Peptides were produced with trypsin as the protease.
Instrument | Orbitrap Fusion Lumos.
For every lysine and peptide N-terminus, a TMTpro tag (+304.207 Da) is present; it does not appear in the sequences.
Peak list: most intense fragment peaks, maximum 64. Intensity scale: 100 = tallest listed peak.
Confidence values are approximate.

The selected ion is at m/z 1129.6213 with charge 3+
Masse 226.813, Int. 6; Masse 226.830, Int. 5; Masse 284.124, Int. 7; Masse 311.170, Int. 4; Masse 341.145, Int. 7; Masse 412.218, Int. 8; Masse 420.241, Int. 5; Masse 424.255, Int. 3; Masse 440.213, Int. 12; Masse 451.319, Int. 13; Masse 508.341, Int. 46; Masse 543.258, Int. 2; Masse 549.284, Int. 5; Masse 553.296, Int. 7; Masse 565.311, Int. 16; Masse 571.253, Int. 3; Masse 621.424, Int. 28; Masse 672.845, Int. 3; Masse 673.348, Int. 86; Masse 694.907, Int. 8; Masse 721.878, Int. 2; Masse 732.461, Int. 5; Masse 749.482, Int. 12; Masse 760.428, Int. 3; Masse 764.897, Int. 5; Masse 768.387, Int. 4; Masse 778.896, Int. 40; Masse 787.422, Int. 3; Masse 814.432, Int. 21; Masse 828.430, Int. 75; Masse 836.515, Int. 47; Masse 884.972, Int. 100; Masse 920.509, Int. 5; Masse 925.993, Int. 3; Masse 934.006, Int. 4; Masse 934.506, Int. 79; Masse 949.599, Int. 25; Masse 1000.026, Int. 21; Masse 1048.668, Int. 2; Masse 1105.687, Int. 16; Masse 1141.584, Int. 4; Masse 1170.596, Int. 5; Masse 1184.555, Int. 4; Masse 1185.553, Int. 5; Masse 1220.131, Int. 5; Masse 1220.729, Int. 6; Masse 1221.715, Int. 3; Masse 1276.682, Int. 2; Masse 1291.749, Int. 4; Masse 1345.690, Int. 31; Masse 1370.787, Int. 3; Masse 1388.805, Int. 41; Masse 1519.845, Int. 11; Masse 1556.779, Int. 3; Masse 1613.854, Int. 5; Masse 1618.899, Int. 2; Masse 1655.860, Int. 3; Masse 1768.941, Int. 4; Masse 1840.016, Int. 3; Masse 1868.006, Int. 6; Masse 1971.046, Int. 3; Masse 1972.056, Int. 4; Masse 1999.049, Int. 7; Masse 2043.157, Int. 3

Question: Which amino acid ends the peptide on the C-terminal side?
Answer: K, lysine.

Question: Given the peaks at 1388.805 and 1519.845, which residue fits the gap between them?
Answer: The residue mass of methionine (M) is 131.040, which matches the gap of 131.040.

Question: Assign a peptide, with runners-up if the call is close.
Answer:
#1 DEVRPIDTDPNVLVMPADGVISQLGK, near certain

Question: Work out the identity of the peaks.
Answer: 284.124 = int PAD | 311.170 = int PNV | 341.145 = int PADG | 420.241 = b(1) | 424.255 = int PNVL | 440.213 = int PADGV | 451.319 = y(1) | 508.341 = y(2) | 549.284 = b(2) | 553.296 = int PADGVI | 565.311 = b(7)++ | 621.424 = y(3) | 673.348 = b(9)++ | 694.907 = y(11)++ | 721.878 = b(10)++ | 732.461 = y(4)-NH3 | 749.482 = y(4) | 760.428 = y(12)++ | 778.896 = b(11)++ | 787.422 = b(4)-NH3 | 828.430 = b(12)++ | 836.515 = y(5) | 884.972 = b(13)++ | 925.993 = b(14)-NH3++ | 934.506 = b(14)++ | 949.599 = y(6) | 1000.026 = b(15)++ | 1048.668 = y(7) | 1105.687 = y(8) | 1141.584 = b(18)++ | 1291.749 = y(10) | 1345.690 = b(9) | 1370.787 = y(11)-H2O | 1388.805 = y(11) | 1519.845 = y(12) | 1556.779 = b(11) | 1618.899 = y(13) | 1655.860 = b(12) | 1768.941 = b(13) | 1840.016 = a(14) | 1868.006 = b(14) | 1971.046 = a(15) | 1972.056 = a(15) M+1 | 1999.049 = b(15)